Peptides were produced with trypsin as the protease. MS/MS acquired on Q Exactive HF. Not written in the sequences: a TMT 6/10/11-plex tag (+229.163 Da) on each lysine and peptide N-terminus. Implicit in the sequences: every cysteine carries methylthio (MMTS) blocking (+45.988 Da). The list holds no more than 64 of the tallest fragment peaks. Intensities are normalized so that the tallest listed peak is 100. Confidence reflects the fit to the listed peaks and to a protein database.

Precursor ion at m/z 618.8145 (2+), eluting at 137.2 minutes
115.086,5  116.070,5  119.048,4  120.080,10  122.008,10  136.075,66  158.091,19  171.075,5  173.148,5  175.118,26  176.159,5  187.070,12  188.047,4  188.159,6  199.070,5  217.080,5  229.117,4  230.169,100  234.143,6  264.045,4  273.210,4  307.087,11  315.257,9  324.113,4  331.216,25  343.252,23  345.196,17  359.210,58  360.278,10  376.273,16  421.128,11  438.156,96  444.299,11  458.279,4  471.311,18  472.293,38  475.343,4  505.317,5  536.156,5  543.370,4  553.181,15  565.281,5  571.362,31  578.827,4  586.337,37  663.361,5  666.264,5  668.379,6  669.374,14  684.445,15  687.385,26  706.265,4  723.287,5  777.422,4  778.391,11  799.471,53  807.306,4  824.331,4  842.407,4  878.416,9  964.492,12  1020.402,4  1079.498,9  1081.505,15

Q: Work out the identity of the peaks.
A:
158.09 y1-NH3
175.12 y1
229.12 int LD
230.17 intact tag
264.05 int NC
307.09 y2-NH3
324.11 y2
331.22 a1
359.21 b1
421.13 y3-NH3
438.16 y3
444.30 a2
472.29 b2
536.16 y4-NH3
543.37 a3
553.18 y4
571.36 b3
666.26 y5
684.45 b4
799.47 b5
878.42 y7

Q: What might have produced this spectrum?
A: ELVLDNCR
Posterior probability: 0.99

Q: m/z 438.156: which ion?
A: At m/z 438.156: y3, corresponding to the last 3 residues (NCR), charge 1+.

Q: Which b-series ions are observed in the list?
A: b1, b2, b3, b4 and b5.

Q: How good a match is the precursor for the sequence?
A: With a calculated m/z of 618.8175, the error comes to -4.9 ppm.